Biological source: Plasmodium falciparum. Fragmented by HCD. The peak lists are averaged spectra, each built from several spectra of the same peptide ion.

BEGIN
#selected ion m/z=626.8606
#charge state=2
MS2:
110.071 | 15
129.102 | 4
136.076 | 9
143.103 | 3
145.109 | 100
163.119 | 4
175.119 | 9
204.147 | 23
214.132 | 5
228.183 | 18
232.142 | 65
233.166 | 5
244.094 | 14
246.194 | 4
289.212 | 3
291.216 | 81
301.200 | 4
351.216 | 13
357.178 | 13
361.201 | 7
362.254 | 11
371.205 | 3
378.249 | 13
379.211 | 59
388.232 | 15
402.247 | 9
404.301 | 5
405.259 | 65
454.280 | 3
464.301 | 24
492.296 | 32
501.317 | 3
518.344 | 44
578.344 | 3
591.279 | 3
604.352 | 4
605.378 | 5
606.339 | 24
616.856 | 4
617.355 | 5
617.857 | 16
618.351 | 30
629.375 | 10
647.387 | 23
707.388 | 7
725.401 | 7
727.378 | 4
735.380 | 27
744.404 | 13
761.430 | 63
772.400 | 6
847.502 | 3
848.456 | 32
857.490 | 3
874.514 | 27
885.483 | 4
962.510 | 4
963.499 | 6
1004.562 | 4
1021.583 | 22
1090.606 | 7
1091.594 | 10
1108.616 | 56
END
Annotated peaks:
cleaved tag: 145.109
a1: 204.147
b1: 232.142
internal NE: 244.094
y1: 291.216
a2: 351.216
internal INE: 357.178
b2-H2O: 361.201
b2: 379.211
y2-NH3: 388.232
y2: 405.259
a3: 464.301
b3: 492.296
y3-NH3: 501.317
y3: 518.344
a4: 578.344
b4: 606.339
precursor-H2O 2+: 617.857
precursor-NH3 2+: 618.351
y4-H2O: 629.375
y4: 647.387
a5: 707.388
b5: 735.380
y5-NH3: 744.404
y5: 761.430
y6-NH3: 857.490
y6: 874.514
b7: 962.510
y7-NH3: 1004.562
y7: 1021.583
Candidate sequences:
* [+144.1021]-SFINELNK[+144.1021] (0.99)
Mods: an iTRAQ 4-plex tag on the N-terminus and an iTRAQ 4-plex tag on K8 | Monoisotopic mass: 1251.7067 Da | Matched intensity: 75% | Residues whose order the peaks leave open: none